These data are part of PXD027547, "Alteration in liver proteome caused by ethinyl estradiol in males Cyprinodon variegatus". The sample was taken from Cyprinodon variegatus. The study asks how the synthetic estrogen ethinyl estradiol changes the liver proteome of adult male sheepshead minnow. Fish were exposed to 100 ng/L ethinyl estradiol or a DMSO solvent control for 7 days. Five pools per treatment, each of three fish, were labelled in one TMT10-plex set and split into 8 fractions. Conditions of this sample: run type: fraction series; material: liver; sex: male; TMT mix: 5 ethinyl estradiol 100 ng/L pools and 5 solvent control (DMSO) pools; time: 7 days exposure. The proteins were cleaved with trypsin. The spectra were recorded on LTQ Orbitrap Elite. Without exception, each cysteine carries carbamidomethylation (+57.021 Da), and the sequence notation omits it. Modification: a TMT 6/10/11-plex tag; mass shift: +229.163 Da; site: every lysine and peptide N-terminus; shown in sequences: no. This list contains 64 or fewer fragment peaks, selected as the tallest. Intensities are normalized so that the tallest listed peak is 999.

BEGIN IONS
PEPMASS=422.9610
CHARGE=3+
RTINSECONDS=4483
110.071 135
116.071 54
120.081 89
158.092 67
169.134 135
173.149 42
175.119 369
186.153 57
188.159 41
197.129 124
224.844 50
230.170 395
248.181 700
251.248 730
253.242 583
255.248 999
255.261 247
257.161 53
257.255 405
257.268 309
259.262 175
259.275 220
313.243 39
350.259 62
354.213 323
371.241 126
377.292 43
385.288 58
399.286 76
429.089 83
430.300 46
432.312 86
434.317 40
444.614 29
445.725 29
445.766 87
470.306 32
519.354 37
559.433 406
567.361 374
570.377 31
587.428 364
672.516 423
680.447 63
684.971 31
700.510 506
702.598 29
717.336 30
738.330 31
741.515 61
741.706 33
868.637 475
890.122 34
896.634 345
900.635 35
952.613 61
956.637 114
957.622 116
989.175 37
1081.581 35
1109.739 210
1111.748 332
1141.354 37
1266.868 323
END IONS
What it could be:
#1 KIPVPVR: very strong
Modified residues: only the fixed ones | Formula: C54[13C]8H109N13[15N]2O12 | Calculated mass: 1265.8589 Da | Matched intensity: 40% | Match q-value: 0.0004 | Source protein: protein-synthesizing GTPase (A0A3Q2FYI5) | Residues: 257-263 | Neutral mass: 1265.861 Da | Order not shown by the fragments: P5-V6
Annotated peaks:
y1 +R 175.119
y3 +PV 371.241
y4 +V 470.306
y5 +P 567.361
y6 +I 680.447
b1 +K 587.428
b2 +I 700.510
b3^2+ +P 399.286
b4 +V 896.634
y1-17 158.092
y2-17 257.161
y3-17 354.213
a1 559.433
a2 672.516
a4 868.637
parent 1266.868
cleaved tag 230.170